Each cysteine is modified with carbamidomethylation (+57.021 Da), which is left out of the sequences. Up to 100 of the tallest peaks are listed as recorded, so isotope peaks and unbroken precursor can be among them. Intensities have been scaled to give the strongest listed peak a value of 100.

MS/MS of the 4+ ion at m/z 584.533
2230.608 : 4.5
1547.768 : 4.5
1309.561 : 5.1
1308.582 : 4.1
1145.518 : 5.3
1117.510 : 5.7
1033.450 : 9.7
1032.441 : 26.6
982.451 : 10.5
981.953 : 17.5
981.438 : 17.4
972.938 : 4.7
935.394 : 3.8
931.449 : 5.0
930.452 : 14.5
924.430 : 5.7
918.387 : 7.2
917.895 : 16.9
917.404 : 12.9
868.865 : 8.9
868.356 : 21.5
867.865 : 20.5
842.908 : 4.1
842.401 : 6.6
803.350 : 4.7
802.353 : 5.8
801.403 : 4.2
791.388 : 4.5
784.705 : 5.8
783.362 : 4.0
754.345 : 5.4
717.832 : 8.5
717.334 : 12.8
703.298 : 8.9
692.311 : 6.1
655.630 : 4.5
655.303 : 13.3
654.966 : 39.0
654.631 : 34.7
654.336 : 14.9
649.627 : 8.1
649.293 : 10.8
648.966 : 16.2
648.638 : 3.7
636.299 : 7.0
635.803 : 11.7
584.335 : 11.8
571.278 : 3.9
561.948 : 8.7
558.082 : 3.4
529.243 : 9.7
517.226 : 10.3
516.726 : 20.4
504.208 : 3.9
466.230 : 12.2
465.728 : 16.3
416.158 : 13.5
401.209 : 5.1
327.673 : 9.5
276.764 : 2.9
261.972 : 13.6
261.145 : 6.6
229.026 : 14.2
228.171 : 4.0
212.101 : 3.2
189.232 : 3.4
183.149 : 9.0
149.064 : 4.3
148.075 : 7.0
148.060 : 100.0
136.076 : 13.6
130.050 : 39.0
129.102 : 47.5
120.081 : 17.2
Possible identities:
  KVAMSHFEPNEYIHYDLLE - almost certain, 99%
Elemental formula: C107H155N25O32S
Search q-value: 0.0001
Organism: Homo sapiens
Measured neutral mass: 2334.103 Da
Stretches of unproven order: K1-V2, A3-H6, P9-N10, I13-H14, Y15-D16
Peak annotations:
148.06  y1
261.15  y2
228.17  b2
654.34  b6
327.67  b6++
801.40  b7
401.21  b7++
930.45  b8
465.73  b8++
571.28  b10++
635.80  b11++
717.33  b12++
842.40  b14++
981.44  b16++
654.63  b16+++
130.05  y1-H2O
972.94  b16-NH3++
212.10  internal PN
416.16  internal HYD
504.21  internal PNEY
529.24  internal IHYD
120.08  immonium F
136.08  immonium Y
149.06  y1 isotope
466.23  b8++ isotope
636.30  b11++ isotope
654.97  b16+++ isotope
655.30  b16+++ 2nd isotope
717.83  b12++ isotope
842.91  b14++ isotope
931.45  b8 isotope

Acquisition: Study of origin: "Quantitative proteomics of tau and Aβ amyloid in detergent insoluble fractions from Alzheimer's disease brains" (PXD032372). Material from Homo sapiens was analysed. The peptides come from proteins digested with Lys-N. The instrument in this experiment was Orbitrap Eclipse; ions were fragmented by HCD.